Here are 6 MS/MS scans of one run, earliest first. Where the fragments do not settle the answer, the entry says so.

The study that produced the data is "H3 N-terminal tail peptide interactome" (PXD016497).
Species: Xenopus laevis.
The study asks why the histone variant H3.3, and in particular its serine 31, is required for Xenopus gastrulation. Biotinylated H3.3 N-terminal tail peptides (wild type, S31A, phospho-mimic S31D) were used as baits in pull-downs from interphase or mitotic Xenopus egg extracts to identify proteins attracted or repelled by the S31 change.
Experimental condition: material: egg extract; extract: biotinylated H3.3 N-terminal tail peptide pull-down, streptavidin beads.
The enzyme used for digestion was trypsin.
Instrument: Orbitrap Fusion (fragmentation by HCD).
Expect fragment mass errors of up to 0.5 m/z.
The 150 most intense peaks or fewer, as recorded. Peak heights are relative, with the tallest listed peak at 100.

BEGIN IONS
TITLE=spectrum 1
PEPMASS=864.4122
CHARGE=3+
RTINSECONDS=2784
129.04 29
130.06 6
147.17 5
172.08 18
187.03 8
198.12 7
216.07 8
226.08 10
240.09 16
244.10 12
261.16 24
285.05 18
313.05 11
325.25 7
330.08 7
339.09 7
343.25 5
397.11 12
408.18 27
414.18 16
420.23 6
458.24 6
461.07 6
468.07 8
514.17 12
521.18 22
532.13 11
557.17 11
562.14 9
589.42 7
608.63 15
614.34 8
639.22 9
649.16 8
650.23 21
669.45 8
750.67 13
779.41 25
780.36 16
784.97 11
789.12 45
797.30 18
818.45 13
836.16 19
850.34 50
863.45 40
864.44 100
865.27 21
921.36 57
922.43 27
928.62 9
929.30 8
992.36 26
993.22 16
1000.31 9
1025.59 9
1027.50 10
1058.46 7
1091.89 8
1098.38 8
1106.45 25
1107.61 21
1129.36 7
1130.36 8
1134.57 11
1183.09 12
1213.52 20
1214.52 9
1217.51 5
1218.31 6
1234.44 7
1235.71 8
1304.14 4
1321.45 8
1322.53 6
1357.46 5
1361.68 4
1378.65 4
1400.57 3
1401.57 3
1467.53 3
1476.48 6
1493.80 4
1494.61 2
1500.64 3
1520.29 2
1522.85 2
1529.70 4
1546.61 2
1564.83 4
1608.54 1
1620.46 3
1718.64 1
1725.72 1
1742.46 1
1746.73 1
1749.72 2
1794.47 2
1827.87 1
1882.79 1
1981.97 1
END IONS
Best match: GNLEKPASTEAN[+0.9840]GSQNAAAEELFNK [probable]
Chemical formula: C108H171N31O43 | Share of listed intensity explained: 53% | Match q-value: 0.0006 | Source protein: Bifunctional glutamate/proline--tRNA ligase (eprs1.L, B1H1R9) | Residues: 30-54 | Protein's organism: Xenopus laevis
Annotation: 129.04 y(1)-H2O | 147.17 y(1) | 172.08 b(2) | 244.10 y(2)-NH3 | 261.16 y(2) | 285.05 b(3) | 397.11 b(4)-NH3 | 408.18 y(3) | 414.18 b(4) | 461.07 y(8)^2 | 514.17 b(10)^2 or a(5) | 521.18 y(4) | 639.22 b(6) | 650.23 y(5) | 779.41 y(6) | 780.36 y(6) 13C | 797.30 b(8) | 836.16 b(17)^2 | 850.34 y(7) | 921.36 y(8) | 922.43 y(8) 13C | 992.36 y(9) | 993.22 y(9) 13C | 1025.59 y(20)^2 | 1027.50 b(10) | 1098.38 b(11) | 1106.45 y(10) | 1107.61 y(10) 13C | 1213.52 b(12) | 1214.52 b(12) 13C | 1217.51 y(11)-NH3 | 1234.44 y(11) | 1321.45 y(12) | 1322.53 y(12) 13C | 1357.46 b(14) | 1361.68 y(13)-NH3 | 1378.65 y(13) | 1467.53 b(15)-H2O | 1546.61 y(15)-H2O | 1564.83 y(15)

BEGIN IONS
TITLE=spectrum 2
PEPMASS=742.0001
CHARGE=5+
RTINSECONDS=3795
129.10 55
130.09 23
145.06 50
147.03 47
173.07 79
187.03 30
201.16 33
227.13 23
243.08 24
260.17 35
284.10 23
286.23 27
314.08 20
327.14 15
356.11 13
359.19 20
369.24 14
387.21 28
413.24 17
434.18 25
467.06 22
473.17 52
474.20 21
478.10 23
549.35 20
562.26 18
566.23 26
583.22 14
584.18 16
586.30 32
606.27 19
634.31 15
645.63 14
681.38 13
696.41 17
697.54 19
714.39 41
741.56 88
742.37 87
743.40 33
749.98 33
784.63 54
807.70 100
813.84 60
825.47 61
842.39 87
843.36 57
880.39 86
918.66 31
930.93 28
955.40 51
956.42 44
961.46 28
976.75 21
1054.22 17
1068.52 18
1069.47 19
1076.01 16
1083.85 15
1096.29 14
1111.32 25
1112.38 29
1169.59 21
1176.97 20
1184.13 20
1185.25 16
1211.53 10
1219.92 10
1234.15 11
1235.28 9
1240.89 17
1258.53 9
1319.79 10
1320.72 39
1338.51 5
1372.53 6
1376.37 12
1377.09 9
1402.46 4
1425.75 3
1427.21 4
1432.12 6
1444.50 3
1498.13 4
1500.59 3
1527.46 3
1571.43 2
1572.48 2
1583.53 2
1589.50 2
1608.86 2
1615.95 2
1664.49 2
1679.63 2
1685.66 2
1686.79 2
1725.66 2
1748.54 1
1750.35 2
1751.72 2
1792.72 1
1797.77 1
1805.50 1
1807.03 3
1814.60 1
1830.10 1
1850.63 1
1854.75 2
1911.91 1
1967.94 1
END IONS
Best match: TAVSNKPAQGIGKKPATVGN[+0.9840]GEDESAELIQQINVLK [possible] or TAVSN[+0.9840]KPAQGIGKKPATVGNGEDESAELIQQINVLK [unlikely]
Too few site-determining ions to place the modification firmly.
Annotation (best match): 129.10 y(1)-H2O | 145.06 a(2) | 147.03 y(1) | 173.07 b(2) | 243.08 y(2)-NH3 | 260.17 y(2) | 359.19 y(3) | 473.17 b(5) or y(4) | 478.10 b(10)^2 or y(8)^2 | 583.22 b(6)-H2O | 586.30 y(5) | 681.38 b(7)-NH3 | 696.41 y(6)-H2O | 714.39 y(6) | 784.63 b(24)^3 | 825.47 b(17)^2 | 842.39 y(7) | 843.36 y(7) 13C | 955.40 y(8) or b(29)^3 | 961.46 b(20)^2 | 1054.22 b(22)^2 | 1068.52 y(9) | 1219.92 b(25)^2 | 1319.79 b(27)^2 | 1376.37 b(28)^2 | 1377.09 y(26)^2

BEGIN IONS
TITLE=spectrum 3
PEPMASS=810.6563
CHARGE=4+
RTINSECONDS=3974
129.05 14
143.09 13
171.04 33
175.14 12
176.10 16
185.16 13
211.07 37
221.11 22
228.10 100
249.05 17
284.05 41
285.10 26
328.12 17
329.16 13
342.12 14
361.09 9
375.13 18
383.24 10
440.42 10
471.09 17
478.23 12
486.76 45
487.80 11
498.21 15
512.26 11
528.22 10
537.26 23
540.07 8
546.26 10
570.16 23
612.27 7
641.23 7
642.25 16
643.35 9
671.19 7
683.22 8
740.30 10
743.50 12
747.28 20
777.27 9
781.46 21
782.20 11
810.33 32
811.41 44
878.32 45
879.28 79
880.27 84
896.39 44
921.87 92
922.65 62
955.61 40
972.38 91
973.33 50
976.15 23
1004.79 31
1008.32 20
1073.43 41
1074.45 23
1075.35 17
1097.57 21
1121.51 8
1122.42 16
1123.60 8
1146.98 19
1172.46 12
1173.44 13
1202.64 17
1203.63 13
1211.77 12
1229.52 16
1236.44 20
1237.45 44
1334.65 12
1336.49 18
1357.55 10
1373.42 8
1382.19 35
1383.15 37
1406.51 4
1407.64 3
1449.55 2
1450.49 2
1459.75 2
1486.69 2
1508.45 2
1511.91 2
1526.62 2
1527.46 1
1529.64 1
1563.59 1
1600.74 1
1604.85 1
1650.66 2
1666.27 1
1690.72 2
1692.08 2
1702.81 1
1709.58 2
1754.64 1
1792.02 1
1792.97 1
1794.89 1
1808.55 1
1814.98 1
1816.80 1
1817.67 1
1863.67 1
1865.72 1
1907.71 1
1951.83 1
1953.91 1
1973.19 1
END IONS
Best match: VQFTPDEEVLEHITDKQGVTPQSNTAAQR picked at isotope +1 [confident]
Chemical formula: C138H220N40O50 | Share of listed intensity explained: 45% | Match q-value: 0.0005
Annotation: 175.14 y(1) | 211.07 b(2)-NH3 | 228.10 b(2) | 375.13 b(3) | 486.76 y(9)^2 | 537.26 y(10)^2 | 546.26 y(5) | 642.25 y(6)-H2O | 671.19 b(6)-NH3 | 743.50 y(14)^2 | 747.28 y(7) | 921.87 y(25)^3 | 955.61 y(26)^3 | 972.38 y(9) | 973.33 y(9) 13C | 1004.79 y(27)^3 | 1073.43 y(10) | 1074.45 y(10) 13C | 1097.57 y(20)^2 | 1146.98 y(21)^2 | 1172.46 y(11) | 1173.44 b(21)-H2O^2 | 1202.64 y(22)-H2O^2 | 1211.77 y(22)^2 | 1229.52 y(12) | 1237.45 b(22)-H2O^2 | 1357.55 y(13) | 1382.19 y(25)^2 | 1406.51 b(12)-H2O | 1459.75 b(27)-H2O^2 | 1600.74 y(15) | 1951.83 y(18)

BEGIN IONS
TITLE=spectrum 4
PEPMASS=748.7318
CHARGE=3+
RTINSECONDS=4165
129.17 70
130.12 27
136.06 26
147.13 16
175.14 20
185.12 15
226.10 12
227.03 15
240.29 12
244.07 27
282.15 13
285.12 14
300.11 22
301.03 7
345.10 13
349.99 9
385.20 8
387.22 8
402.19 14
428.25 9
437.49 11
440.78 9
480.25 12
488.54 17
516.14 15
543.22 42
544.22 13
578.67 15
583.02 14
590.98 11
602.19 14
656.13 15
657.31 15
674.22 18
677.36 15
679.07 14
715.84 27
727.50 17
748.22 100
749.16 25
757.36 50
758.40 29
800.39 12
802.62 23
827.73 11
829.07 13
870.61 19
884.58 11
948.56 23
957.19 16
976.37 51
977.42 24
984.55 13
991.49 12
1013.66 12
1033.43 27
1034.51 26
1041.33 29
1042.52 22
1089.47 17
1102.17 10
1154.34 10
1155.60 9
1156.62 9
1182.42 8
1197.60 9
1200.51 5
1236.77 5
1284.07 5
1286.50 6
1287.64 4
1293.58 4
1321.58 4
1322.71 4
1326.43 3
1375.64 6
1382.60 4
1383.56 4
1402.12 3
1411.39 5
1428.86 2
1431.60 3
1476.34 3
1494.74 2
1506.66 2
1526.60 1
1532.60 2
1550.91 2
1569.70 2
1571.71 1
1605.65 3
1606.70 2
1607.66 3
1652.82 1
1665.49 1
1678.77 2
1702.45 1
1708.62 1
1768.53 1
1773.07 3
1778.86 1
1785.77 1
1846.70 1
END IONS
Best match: SSKPADSSTDIIGNITLPTTPK picked at isotope +1 [confident]
Chemical formula: C96H163N25O36 | Share of listed intensity explained: 33% | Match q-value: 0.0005
Annotation: 147.13 y(1) | 175.14 b(2) | 226.10 y(2)-H2O | 227.03 y(2)-NH3 | 244.07 y(2) | 285.12 b(3)-H2O | 345.10 y(3) | 428.25 y(4)-H2O | 488.54 b(10)^2 | 543.22 y(5) | 544.22 y(5) 13C | 602.19 b(12)^2 | 656.13 b(7)-NH3 | 757.36 y(7) | 758.40 y(7) 13C | 870.61 y(8) | 976.37 b(10) | 977.42 b(10) 13C | 984.55 y(9) | 991.49 b(20)-H2O^2 | 1089.47 b(11) | 1382.60 y(13) | 1383.56 y(13) 13C | 1569.70 b(16)-H2O

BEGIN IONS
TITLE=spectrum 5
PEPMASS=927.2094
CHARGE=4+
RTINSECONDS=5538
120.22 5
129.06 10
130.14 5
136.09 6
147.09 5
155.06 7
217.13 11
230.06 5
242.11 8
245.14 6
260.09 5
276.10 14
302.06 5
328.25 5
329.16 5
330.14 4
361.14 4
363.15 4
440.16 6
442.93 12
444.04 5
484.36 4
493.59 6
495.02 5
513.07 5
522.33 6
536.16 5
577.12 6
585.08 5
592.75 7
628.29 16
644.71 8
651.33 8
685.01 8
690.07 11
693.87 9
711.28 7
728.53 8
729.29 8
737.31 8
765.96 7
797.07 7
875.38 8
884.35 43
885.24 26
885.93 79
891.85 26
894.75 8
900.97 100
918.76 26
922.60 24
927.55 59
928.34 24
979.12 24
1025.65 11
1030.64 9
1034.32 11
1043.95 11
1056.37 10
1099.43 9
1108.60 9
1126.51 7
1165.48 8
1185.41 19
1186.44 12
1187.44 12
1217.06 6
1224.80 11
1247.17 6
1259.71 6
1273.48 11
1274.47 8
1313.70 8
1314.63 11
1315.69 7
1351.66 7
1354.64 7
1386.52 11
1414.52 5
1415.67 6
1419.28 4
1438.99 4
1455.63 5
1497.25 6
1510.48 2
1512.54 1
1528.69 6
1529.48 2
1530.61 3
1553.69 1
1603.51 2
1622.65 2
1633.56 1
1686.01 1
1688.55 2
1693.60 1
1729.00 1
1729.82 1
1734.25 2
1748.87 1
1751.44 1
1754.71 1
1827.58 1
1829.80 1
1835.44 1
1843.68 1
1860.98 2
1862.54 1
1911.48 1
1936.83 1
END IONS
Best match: GPFTADSHQNFALSFQLTDVNTGASLTPHQTFVR picked at isotope +1 [probable]
Chemical formula: C165H246N46O52 | Share of listed intensity explained: 24% | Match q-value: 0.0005 | Source protein: Dolichyl-diphosphooligosaccharide--protein glycosyltransferase subunit 2 (rpn2.L, A0A8J0U5P7) | Residues: 410-443 | Protein's organism: Xenopus laevis
Annotation: 155.06 b(2) | 302.06 b(3) | 442.93 y(7)^2 | 522.33 y(4) | 693.87 b(13)^2 | 737.31 b(14)^2 | 875.38 b(16)^2 | 884.35 y(7) | 885.24 y(7) 13C | 979.12 y(18)^2 | 1030.64 b(19)-H2O^2 | 1185.41 y(10) or b(11)-NH3 | 1224.80 b(23)^2 | 1273.48 b(12) | 1274.47 b(12) 13C | 1313.70 y(12) | 1351.66 b(26)-H2O^2 | 1386.52 b(13) | 1414.52 y(13) | 1415.67 y(13) 13C | 1455.63 b(14)-H2O | 1528.69 y(14)

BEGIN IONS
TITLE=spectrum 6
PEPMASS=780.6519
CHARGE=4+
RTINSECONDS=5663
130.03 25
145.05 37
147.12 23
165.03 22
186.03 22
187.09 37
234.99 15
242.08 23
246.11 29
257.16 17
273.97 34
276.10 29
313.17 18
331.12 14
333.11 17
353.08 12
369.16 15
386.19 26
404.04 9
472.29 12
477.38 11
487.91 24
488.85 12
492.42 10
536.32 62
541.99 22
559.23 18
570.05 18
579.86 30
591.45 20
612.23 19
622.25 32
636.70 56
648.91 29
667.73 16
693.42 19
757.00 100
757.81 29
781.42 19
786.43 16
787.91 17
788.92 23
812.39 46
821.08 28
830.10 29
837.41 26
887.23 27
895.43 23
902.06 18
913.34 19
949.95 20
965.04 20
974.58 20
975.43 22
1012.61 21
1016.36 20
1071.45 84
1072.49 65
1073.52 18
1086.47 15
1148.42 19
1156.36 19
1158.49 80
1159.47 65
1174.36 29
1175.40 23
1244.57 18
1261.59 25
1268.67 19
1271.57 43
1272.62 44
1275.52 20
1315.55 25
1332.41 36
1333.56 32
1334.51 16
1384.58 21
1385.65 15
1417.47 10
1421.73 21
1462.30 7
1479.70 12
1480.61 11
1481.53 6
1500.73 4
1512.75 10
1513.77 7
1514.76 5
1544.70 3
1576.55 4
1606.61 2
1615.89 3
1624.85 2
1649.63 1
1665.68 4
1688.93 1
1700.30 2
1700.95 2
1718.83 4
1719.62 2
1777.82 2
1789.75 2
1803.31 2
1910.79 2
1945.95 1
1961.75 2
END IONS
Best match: unidentified